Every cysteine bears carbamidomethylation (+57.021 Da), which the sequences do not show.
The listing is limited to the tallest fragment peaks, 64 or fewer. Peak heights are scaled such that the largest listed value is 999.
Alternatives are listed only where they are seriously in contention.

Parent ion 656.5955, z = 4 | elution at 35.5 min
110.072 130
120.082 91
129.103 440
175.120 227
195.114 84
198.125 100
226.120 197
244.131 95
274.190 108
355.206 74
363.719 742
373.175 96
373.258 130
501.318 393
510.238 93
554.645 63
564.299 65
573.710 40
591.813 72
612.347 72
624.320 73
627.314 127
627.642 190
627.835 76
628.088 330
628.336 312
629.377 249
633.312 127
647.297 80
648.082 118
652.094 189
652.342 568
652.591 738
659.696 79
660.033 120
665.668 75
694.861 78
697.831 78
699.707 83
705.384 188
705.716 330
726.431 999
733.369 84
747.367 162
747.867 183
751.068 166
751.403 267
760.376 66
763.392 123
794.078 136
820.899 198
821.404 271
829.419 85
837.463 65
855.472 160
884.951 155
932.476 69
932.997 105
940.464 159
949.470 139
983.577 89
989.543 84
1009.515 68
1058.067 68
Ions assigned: {"175.120": "y1 +R", "274.190": "y2 +V", "373.258": "y3 +V", "501.318": "y4 +Q", "629.377": "y5 +Q", "726.431": "y6 +P", "363.719": "y6(2+)", "855.472": "y7 +E", "983.577": "y8 +K", "554.645": "y13(3+)", "659.696": "y16(3+) +LSD", "705.384": "y17(3+) +H", "751.068": "y18(3+) +H", "794.078": "y19(3+) +E", "627.835": "y20(4+) +K", "244.131": "b2 +N[Deamidated]K", "373.175": "b3 +E", "510.238": "b4 +H", "647.297": "b5 +H", "760.376": "b6 +L", "697.831": "b11(2+)", "747.367": "b12(2+) +V", "820.899": "b13(2+) +F", "884.951": "b14(2+) +K", "949.470": "b15(2+) +E", "633.312": "b15(3+)", "665.668": "b16(3+) +P", "612.347": "y5-NH3", "355.206": "y6-NH3(2+)", "837.463": "y7-H2O", "226.120": "b2-H2O", "940.464": "b15-H2O(2+)", "652.094": "parent-H2O(4+)", "652.342": "parent-NH3(4+)", "110.072": "imm. H", "120.082": "imm. F", "652.591": "parent-NH3(4+) iso1", "660.033": "y16(3+) iso1", "705.716": "y17(3+) iso1", "747.867": "b12(2+) iso1", "751.403": "y18(3+) iso1", "821.404": "b13(2+) iso1"}
Possible peptides: {"N[Deamidated]KEHHLSDREFVFKEPQQVVR": 0.98}
PTMs: deamidation on N1
Calculated mass: 2622.3303 Da
Mass error: +8.6 ppm
Intensity explained: 75%
Protein match: Alpha-ketoglutarate-dependent dioxygenase alkB homolog 3 (ALKBH3, Q96Q83)
Protein positions: 44-64
Taxon: Homo sapiens
Precursor neutral mass: 2622.353 Da
Stretches of unproven order: S7-D8, R9-F11

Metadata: Species: Homo sapiens. Protease: trypsin. Fragmented using HCD.